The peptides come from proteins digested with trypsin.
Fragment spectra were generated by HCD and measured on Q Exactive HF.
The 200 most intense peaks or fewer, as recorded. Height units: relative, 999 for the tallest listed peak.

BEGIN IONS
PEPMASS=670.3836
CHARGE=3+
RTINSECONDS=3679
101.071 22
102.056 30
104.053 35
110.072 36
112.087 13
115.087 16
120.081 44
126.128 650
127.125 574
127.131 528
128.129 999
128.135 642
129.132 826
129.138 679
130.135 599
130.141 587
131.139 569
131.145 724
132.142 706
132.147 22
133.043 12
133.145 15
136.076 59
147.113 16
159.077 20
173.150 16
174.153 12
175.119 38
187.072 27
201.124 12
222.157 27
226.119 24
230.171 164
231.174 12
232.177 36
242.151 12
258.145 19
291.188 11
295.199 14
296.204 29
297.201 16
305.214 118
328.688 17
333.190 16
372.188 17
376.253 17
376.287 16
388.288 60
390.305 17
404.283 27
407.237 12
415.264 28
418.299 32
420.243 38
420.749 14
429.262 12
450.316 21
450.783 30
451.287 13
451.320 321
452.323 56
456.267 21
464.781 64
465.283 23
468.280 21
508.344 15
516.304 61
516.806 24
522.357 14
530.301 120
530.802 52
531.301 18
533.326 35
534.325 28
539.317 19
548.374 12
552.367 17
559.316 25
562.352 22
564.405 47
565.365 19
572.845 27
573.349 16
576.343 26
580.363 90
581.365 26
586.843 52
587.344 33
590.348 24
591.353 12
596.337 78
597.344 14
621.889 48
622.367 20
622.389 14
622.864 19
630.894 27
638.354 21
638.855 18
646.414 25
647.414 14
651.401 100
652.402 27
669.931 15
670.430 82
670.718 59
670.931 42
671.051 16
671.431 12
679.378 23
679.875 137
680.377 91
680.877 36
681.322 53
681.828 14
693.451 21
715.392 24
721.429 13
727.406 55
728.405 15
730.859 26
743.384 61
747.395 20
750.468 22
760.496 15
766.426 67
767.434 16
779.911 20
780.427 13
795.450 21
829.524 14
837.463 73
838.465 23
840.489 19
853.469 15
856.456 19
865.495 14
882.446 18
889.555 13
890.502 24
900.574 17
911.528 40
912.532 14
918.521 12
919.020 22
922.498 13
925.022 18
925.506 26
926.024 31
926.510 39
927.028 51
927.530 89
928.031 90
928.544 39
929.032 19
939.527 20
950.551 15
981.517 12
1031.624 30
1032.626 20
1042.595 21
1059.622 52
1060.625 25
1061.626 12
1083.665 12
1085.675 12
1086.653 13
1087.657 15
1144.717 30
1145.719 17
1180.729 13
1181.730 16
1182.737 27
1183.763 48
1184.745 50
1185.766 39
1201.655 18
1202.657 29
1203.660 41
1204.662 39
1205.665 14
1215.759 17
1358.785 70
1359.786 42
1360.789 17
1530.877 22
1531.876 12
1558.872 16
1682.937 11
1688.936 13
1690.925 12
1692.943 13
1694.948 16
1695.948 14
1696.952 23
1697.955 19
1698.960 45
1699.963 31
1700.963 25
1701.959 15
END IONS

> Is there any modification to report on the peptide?
Yes, a TMTpro tag on the N-terminus and a TMTpro tag on K13.

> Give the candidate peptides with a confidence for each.
[TMTpro]-DRPAIAMIADAEK[TMTpro]
Certainty: secure, 99%
Alternative assignments: none

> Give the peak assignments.
- tag reporter, 128.129
- tag reporter, 129.132
- tag reporter, 131.145
- tag reporter, 132.142
- tag reporter, 129.138
- tag reporter, 126.128
- tag reporter, 128.135
- tag reporter, 130.135
- tag reporter, 130.141
- tag reporter, 127.125
- tag reporter, 131.139
- tag reporter, 127.131
- y_1, 451.320
- b_10++, 679.875
- b_7++, 530.301
- cleaved tag, 305.214
- y_3, 651.401
- b_10++ 13C, 680.377
- y_2, 580.363
- y_5, 837.463
- y_4, 766.426
- b_6++, 464.781
- y_1 13C, 452.323
- b_4-NH3, 727.406
- b_8++, 586.843
- b_7++ 13C, 530.802
- b_6-NH3, 911.528
- b_1, 420.243
- b_10++ 13C2, 680.877
- Imm-M, 104.053
- b_8++ 13C, 587.344
- Imm-E, 102.056
- y_3 13C, 652.402
- b_2, 576.343
- y_2 13C, 581.365
- b_2-NH3, 559.316
- b_11++, 715.392
- b_6++ 13C, 465.283
- y_5 13C, 838.465
- tag reporter, 132.147
- y_2-H2O, 562.352
- b_6-NH3++, 456.267
- y_12++, 795.450
- b_9++, 622.367
- b_12++, 779.911
- b_5-NH3, 840.489
- b_9++ 13C, 622.864
- b_7++ 13C2, 531.301
- b_3-NH3++, 328.688
- y_4 13C, 767.434
- y_6, 950.551
- tag reporter, 133.145
- b_4-NH3 13C, 728.405
- b_6-NH3 13C, 912.532
- PAIAMI internal, 597.344
- Imm-R-NH3, 112.087
- b_5++, 429.262
Probable second peptide in the scan: [TMTpro]-YAGM[Oxidation]LQYDGELK[TMTpro] (3+, m/z 671.36): b_2 539.317, y_2 564.405, b_3 596.337, y_3 693.451, y_4 750.468, b_5 856.456, y_5 865.495